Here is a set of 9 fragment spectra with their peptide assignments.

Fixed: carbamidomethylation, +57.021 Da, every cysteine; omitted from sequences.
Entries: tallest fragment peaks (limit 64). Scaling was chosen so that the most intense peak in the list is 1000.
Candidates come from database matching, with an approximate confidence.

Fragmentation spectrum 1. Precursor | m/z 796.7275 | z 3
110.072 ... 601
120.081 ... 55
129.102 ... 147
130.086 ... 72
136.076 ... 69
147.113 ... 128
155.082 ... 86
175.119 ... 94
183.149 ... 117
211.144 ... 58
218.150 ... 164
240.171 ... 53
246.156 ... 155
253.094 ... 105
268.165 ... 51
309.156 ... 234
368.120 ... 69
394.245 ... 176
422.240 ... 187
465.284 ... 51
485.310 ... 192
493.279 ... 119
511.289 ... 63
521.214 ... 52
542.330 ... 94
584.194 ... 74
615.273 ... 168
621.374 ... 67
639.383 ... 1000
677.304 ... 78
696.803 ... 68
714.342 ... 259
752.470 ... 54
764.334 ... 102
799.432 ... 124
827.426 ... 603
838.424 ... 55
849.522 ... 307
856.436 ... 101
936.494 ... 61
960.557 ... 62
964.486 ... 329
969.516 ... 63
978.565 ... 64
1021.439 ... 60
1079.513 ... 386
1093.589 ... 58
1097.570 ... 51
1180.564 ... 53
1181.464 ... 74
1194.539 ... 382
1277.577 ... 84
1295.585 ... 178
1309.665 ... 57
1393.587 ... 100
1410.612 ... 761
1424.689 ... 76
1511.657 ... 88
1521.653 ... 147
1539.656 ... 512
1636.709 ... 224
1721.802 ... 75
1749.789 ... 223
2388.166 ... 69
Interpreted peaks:
639.383 → y7
1410.612 → b12
827.426 → b7
110.072 → immonium H
1539.656 → b13
1079.513 → b9
1194.539 → b10
964.486 → b8
849.522 → y9
714.342 → b6
309.156 → int(PGPG)
1636.709 → b14
1749.789 → b15
485.310 → y5
422.240 → int(PGPGI)
1295.585 → b11
615.273 → b5
218.150 → y2
1521.653 → b13-H2O
129.102 → y1-H2O
147.113 → y1
799.432 → a7
493.279 → int(PGPGIA)
183.149 → int(PL-CO)
253.094 → int(HD)
1393.587 → b12-NH3
542.330 → y6
1511.657 → a13
155.082 → int(PG)
1277.577 → b11-H2O
1424.689 → y14
1721.802 → a15
130.086 → y1-NH3
2388.166 → precursor
368.120 → int(HDD)
696.803 → b12-H2O++
978.565 → y10
960.557 → y10-H2O
936.494 → a8
1093.589 → y11
211.144 → int(PL)
1309.665 → y13
752.470 → y8
268.165 → int(LPG)
Suggested sequence: DDRVEVLHDDTDEPLPGPGIAK
Posterior probability: 0.99
Also possible: none found
Modifications: none | Monoisotopic mass: 2387.1605 Da | Precursor error: +0.1 ppm | Precursor neutral mass: 2387.161 Da

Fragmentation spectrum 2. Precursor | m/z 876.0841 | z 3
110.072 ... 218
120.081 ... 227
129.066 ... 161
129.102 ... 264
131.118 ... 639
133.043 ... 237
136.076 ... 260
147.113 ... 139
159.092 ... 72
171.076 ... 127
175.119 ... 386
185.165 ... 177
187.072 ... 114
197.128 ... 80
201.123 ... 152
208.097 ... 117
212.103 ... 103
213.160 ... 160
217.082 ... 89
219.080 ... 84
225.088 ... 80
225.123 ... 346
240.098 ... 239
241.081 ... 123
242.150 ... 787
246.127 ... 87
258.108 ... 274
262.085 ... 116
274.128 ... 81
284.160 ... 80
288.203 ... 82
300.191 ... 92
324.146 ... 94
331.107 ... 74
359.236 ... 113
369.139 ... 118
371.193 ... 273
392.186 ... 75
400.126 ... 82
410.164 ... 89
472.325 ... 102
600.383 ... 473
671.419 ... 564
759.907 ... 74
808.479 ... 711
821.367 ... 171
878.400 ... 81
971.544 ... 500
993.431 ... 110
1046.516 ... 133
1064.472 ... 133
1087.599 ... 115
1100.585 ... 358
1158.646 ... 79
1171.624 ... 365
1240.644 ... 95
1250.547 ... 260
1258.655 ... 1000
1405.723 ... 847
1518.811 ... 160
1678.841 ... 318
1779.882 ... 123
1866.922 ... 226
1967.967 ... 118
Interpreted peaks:
1258.655 → y12
1405.723 → y13
242.150 → b2
808.479 → y8
671.419 → y7
971.544 → y9
600.383 → y6
175.119 → y1
1171.624 → y11
1100.585 → y10
225.123 → b2-NH3
1678.841 → y15
258.108 → int(QE)
371.193 → b3
136.076 → immonium Y
240.098 → int(QE-H2O)
133.043 → immonium C(cam)
120.081 → immonium F
1866.922 → y17
110.072 → immonium H
129.066 → int(AG)
1518.811 → y14
1779.882 → y16
1967.967 → y18
262.085 → int(CT)
359.236 → y3
472.325 → y4
1240.644 → y12-H2O
288.203 → y2
759.907 → y14++
Suggested sequence: LQEQCTSTCLFSAEYHAGALALR
Posterior probability: 0.99
Also possible: none found
Modifications: only the fixed ones | Monoisotopic mass: 2625.2316 Da | Precursor error: -0.4 ppm | Precursor neutral mass: 2625.230 Da

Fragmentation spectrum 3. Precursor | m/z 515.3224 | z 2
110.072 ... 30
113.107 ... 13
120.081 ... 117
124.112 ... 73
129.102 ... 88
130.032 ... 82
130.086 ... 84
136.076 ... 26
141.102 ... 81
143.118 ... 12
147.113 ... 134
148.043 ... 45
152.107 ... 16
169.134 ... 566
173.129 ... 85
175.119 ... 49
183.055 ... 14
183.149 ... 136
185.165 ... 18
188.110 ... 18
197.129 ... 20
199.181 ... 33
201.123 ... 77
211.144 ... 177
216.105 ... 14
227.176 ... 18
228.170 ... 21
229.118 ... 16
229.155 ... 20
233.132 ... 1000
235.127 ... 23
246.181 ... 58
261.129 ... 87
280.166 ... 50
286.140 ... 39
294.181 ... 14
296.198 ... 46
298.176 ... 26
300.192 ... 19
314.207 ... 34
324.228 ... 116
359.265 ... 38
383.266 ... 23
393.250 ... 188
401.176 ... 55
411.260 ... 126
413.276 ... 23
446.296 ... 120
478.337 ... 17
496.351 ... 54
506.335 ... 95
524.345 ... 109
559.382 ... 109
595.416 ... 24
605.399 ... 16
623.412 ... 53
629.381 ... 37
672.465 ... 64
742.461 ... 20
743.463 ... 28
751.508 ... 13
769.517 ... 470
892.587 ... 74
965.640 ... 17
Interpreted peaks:
233.132 → a2
769.517 → y7
211.144 → int(LP)
183.149 → int(LP-CO)
147.113 → y1
411.260 → int(PLLS)
446.296 → y4
324.228 → int(LPL)
559.382 → y5
524.345 → int(PLLSL)
129.102 → y1-H2O
261.129 → b2
173.129 → int(LS-CO)
130.086 → y1-NH3
201.123 → int(LS)
672.465 → y6
246.181 → y2
623.412 → int(PLLSLV)
296.198 → int(LLS-H2O)
359.265 → y3
314.207 → int(LLS)
199.181 → int(LL-CO)
413.276 → int(LSLV)
228.170 → y2-H2O
197.129 → b2-CH4SO
229.155 → y2-NH3
300.192 → int(SLV)
227.176 → int(LL)
294.181 → b3-CH4SO
751.508 → y7-H2O
Suggested sequence: M[+15.9949]LPLLSLVK
Posterior probability: 0.99
Also possible: none found
Modifications: oxidation on M1 | Monoisotopic mass: 1028.6304 Da | Precursor error: -0.1 ppm | Precursor neutral mass: 1028.630 Da

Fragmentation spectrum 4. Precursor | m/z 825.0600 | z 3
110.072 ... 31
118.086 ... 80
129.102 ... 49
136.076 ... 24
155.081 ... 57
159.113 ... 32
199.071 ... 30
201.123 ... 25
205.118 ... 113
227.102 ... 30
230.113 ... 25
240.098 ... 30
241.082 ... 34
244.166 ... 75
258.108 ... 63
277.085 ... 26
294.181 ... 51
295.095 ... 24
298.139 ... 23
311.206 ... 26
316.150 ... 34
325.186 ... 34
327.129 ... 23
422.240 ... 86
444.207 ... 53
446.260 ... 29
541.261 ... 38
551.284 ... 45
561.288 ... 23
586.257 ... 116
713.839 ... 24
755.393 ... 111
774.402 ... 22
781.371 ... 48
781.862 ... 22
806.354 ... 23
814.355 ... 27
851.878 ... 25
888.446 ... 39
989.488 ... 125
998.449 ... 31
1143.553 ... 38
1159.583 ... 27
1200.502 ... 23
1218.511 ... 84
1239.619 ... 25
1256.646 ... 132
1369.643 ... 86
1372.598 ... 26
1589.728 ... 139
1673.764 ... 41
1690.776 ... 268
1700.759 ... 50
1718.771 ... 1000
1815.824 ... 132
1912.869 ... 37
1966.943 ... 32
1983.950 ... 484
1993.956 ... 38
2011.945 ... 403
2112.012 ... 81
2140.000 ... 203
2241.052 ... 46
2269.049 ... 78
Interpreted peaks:
1256.646 → y12
989.488 → y9
244.166 → y2
129.102 → y1-H2O
888.446 → y8
1912.869 → b19
998.449 → b10-NH3
446.260 → y4
1159.583 → y11
1239.619 → y12-NH3
1200.502 → b12-NH3
561.288 → y5
774.402 → y7
Suggested sequence: KPAENGTDTTSDPGITNNVDTTPK
Posterior probability: 0.90
Also possible: none found
Modifications: none | Monoisotopic mass: 2472.1616 Da | Precursor error: -1.4 ppm | Precursor neutral mass: 2472.158 Da

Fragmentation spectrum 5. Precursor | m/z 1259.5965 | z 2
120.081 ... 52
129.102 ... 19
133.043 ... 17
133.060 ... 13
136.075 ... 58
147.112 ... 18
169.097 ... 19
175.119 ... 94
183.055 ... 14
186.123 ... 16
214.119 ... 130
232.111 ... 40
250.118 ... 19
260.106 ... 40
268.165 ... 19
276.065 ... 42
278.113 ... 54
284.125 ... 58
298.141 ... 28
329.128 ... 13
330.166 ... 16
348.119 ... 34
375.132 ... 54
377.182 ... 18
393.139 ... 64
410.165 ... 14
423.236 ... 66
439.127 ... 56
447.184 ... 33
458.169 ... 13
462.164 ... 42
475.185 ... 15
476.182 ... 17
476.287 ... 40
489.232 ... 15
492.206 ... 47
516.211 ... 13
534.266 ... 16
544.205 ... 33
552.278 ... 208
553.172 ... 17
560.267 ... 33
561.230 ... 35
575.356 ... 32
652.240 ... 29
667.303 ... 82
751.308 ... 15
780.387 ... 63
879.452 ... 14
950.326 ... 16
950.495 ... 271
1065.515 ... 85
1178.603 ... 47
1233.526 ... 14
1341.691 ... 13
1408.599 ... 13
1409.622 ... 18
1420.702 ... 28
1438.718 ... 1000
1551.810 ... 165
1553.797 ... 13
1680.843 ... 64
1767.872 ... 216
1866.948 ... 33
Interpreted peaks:
1438.718 → y12
950.495 → y8
1767.872 → y15
552.278 → y4
1551.810 → y13
214.119 → b2
175.119 → y1
1065.515 → y9
667.303 → y5
423.236 → y3
1680.843 → y14
393.139 → int(NYD)
780.387 → y6
136.075 → immonium Y
439.127 → int(YDC)
278.113 → int(NY)
375.132 → int(DCV)
120.081 → immonium F
1178.603 → y10
492.206 → b4
276.065 → int(DC)
462.164 → int(DCVS)
260.106 → int(CV)
232.111 → int(CV-CO)
1866.948 → y16
652.240 → b5
1420.702 → y12-H2O
250.118 → int(NY-CO)
377.182 → b3
133.043 → immonium C(cam)
476.182 → int(CVSE)
553.172 → int(NYDC)
330.166 → int(SEL)
534.266 → y4-H2O
186.123 → a2
489.232 → int(PYLD)
475.185 → b4-NH3
751.308 → b6
879.452 → y7
Suggested sequence: VNYDCVSELPYLDAVIDETFR
Posterior probability: 0.99
Also possible: none found
Modifications: only the fixed ones | Monoisotopic mass: 2517.1734 Da | Precursor error: +2.0 ppm | Precursor neutral mass: 2517.178 Da

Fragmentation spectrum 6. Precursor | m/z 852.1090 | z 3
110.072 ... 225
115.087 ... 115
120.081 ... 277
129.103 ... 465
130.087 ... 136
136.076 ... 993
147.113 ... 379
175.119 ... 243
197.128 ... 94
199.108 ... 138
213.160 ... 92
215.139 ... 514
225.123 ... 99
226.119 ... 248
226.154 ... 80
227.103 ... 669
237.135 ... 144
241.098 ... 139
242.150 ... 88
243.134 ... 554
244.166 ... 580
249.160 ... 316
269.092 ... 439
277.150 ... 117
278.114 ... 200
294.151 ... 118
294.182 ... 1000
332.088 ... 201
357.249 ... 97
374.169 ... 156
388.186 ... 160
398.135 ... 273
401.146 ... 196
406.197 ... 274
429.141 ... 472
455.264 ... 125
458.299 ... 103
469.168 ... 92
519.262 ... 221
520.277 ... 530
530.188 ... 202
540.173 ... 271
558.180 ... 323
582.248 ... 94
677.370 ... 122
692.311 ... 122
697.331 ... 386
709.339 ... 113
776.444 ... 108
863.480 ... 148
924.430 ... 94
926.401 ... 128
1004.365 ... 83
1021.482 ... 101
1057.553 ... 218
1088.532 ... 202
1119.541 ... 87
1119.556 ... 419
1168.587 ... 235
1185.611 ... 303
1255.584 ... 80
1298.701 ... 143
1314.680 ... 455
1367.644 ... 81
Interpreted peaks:
129.103 → y1-H2O
147.113 → y1
120.081 → immonium F
110.072 → immonium H
863.480 → b9
237.135 → b2
130.087 → y1-NH3
677.370 → b7
294.151 → b3
776.444 → b8
1021.482 → y9-H2O
1367.644 → y12
Suggested sequence: VHGVLNGVSPQVITNSDFTHSFAK
Posterior probability: 0.90
Also possible: none found
Modifications: none | Monoisotopic mass: 2553.2976 Da | Precursor error: +3.0 ppm | Precursor neutral mass: 2553.305 Da

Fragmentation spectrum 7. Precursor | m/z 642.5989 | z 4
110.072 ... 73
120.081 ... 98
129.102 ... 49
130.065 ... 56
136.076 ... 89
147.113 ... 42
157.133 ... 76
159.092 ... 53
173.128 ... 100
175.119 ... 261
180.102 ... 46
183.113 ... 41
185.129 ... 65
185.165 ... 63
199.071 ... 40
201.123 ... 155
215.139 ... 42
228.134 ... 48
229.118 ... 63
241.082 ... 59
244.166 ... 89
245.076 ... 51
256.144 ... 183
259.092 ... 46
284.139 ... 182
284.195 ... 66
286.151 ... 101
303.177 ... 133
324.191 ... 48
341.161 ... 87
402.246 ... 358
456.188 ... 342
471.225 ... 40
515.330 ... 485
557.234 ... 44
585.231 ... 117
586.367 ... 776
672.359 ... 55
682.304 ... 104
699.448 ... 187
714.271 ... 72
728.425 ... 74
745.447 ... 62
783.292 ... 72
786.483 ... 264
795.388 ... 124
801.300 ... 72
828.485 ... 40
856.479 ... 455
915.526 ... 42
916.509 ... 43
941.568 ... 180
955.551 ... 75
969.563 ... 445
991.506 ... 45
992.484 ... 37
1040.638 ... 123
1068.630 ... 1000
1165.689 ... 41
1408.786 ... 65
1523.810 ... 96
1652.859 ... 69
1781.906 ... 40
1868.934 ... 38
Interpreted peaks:
1068.630 → b10
586.367 → y5
515.330 → y4
856.479 → b8
969.563 → b9
402.246 → y3
456.188 → int(PWGD)
786.483 → y7
175.119 → y1
699.448 → y6
256.144 → int(PW-CO)
284.139 → int(PW)
941.568 → a9
201.123 → int(SL)
303.177 → y2
1040.638 → a10
585.231 → int(PWGDE)
286.151 → y2-NH3
173.128 → int(SL-CO)
1523.810 → b14
341.161 → int(PWG)
157.133 → int(LA-CO)
728.425 → b7
110.072 → immonium H
714.271 → int(PWGDEE)
1652.859 → b15
284.195 → b3
1408.786 → b13
185.129 → int(LA)
241.082 → int(EE-H2O)
159.092 → immonium W
245.076 → int(DE)
228.134 → int(VQ)
259.092 → int(EE)
991.506 → b18++
915.526 → y8
1165.689 → b11
183.113 → int(SL-H2O)
1781.906 → b16
828.485 → a8
1868.934 → b17
Suggested sequence: IGLIHGHQIVPWGDEESLALVQR
Posterior probability: 0.99
Also possible: none found
Modifications: none | Monoisotopic mass: 2566.3656 Da | Precursor error: +0.3 ppm | Precursor neutral mass: 2566.366 Da

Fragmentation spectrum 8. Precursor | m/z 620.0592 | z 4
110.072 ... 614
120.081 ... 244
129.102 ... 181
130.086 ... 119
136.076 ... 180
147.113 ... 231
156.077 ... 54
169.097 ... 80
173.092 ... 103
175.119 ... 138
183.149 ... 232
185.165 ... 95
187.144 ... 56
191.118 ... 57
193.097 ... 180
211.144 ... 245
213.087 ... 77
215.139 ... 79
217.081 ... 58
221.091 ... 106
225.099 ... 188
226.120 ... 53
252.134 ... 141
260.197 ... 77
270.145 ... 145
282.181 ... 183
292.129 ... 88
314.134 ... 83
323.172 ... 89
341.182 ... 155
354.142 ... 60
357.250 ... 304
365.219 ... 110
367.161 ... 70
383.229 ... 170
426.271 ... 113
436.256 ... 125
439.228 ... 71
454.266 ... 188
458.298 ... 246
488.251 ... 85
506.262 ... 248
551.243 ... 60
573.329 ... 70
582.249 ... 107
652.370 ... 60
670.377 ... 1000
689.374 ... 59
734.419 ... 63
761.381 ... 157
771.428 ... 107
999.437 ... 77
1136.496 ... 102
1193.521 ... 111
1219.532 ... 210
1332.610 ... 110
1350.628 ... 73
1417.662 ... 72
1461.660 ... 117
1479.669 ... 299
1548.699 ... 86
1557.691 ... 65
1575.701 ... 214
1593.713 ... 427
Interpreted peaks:
670.377 → y6
110.072 → immonium H
1593.713 → b14
357.250 → y3
1479.669 → b13
458.298 → y4
211.144 → int(PI)
183.149 → int(PI-CO)
147.113 → y1
1575.701 → b14-H2O
1219.532 → b11-H2O
225.099 → b2
129.102 → y1-H2O
130.086 → y1-NH3
1461.660 → b13-H2O
1332.610 → b12-H2O
582.249 → b5
771.428 → y7
1136.496 → b10
314.134 → int(TPD)
215.139 → int(TL)
260.197 → y2
999.437 → b9
213.087 → int(PD)
1350.628 → b12
573.329 → y5
652.370 → y6-H2O
354.142 → b3
217.081 → int(SE)
187.144 → int(TL-CO)
Suggested sequence: HSELDTTSQHTLENLTPDTPIK
Posterior probability: 0.99
Also possible: none found
Modifications: none | Monoisotopic mass: 2476.2082 Da | Precursor error: -0.2 ppm | Precursor neutral mass: 2476.208 Da

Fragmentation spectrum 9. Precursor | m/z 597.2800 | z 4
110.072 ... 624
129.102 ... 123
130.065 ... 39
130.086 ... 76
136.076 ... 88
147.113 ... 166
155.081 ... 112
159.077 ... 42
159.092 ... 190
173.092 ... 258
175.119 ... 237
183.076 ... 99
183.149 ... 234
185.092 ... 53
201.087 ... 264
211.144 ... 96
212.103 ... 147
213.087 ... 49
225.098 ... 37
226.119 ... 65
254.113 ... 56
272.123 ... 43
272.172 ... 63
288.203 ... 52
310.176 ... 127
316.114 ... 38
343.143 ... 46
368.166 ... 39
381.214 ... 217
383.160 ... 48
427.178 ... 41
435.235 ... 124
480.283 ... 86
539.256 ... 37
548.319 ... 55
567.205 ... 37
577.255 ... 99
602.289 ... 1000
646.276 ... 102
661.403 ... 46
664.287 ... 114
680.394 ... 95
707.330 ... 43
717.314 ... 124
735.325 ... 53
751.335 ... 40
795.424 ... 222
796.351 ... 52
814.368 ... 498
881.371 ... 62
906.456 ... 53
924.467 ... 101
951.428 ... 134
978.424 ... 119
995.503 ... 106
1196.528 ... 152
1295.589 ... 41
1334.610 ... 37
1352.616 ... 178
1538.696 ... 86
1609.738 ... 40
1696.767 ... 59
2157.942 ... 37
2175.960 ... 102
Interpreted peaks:
602.289 → y5
110.072 → immonium H
814.368 → y7
175.119 → y1
183.149 → a2
159.092 → immonium W
1352.616 → y13
1196.528 → y11
212.103 → int(PN)
951.428 → y8
717.314 → y6
664.287 → int(PPNMHS)
2175.960 → y20
577.255 → int(PPNMH)
211.144 → b2
1538.696 → y14
1696.767 → y16
185.092 → int(PS)
796.351 → y7-H2O
213.087 → int(PD)
343.143 → int(PNM)
159.077 → int(SA)
427.178 → int(MHSA)
1295.589 → y12
1609.738 → y15
225.098 → int(HS)
2157.942 → y20-H2O
Suggested sequence: LPPNMHSAWGVGSTHPDPSQDR
Posterior probability: 0.99
Also possible: none found
Modifications: none | Monoisotopic mass: 2385.0920 Da | Precursor error: -0.5 ppm | Precursor neutral mass: 2385.091 Da

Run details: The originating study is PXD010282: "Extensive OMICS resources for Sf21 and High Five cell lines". The study's record names Spodoptera frugiperda and Trichoplusia ni. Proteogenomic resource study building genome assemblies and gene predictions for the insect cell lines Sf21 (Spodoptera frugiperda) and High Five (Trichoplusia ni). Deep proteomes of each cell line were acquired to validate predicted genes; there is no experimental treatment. Enzymatic digestion was performed using trypsin. Multiply charged fragments may be listed at their singly charged m/z, since the data were charge-deconvoluted.